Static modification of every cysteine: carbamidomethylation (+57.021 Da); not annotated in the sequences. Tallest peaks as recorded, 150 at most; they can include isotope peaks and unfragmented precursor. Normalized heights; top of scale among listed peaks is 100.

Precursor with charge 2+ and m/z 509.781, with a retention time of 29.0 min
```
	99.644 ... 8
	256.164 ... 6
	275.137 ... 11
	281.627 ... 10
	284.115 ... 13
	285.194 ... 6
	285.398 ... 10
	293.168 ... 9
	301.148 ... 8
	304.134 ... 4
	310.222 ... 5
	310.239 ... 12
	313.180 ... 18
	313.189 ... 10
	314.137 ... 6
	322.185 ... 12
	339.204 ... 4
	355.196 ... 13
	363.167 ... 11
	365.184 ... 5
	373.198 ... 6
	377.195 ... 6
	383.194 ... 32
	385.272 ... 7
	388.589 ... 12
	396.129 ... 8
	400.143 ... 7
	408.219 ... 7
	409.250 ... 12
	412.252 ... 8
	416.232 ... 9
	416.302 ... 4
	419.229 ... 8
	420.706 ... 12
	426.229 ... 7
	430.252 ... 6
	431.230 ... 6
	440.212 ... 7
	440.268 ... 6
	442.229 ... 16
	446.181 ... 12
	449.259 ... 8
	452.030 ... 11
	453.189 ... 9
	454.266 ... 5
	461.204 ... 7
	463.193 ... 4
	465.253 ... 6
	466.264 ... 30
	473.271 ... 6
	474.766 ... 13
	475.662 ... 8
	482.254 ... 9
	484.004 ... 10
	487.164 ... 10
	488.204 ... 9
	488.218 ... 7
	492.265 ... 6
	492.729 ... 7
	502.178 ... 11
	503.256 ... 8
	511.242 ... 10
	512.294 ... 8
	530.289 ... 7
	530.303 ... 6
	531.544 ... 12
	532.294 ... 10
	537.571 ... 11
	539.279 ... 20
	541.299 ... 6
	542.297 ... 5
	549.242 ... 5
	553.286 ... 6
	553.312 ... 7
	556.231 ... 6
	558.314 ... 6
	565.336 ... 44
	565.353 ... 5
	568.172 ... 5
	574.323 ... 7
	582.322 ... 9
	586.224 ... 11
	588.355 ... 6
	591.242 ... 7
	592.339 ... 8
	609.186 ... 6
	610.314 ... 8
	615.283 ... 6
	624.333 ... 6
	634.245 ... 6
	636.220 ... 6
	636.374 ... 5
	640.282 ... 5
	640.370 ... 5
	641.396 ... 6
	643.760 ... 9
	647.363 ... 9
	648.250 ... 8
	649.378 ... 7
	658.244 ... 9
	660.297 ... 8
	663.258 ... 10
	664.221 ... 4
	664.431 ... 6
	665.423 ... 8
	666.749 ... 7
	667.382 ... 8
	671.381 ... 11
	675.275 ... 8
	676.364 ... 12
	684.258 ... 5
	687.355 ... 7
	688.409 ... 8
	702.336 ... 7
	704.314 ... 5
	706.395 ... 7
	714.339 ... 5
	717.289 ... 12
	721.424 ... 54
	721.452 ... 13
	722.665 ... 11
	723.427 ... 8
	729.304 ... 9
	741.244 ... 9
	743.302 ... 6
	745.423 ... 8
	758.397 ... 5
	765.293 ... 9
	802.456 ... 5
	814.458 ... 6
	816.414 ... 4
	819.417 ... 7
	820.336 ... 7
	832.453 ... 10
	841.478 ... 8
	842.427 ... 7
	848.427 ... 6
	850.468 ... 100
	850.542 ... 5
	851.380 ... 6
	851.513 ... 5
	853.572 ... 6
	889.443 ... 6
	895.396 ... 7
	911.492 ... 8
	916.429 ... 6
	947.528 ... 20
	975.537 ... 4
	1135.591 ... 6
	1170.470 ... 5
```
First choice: APEGVVGVYK (confidence 0.99)
PTMs: none; Explained intensity: 26%; Bond coverage: 6 of 9; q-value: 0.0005; Order not shown by the fragments: G4-V5, V8-K10
Interpreted peaks:
409.25  y3
466.26  y4
565.34  y5
721.42  y7
850.47  y8
947.53  y9
610.31  b7
832.45  y8-H2O
465.25  y9-H2O++
582.32  a7
256.16  internal GVV
313.19  internal GVVG
383.19  internal PEGV
419.23  internal VGVY
539.28  internal PEGVVG

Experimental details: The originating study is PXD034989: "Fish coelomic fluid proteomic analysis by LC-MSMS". The study characterises the proteome of rainbow trout coelomic fluid and looks for proteins that explain why salmonid eggs stay viable after ovulation. Coelomic fluid from three salmonid species was compared with ovarian fluid from non-salmonid fishes. Rainbow trout coelomic fluid was also fractionated by gel filtration and anion exchange, and the fractions that preserved egg viability were analysed. The protease here was trypsin. Acquisition instrument: timsTOF Pro.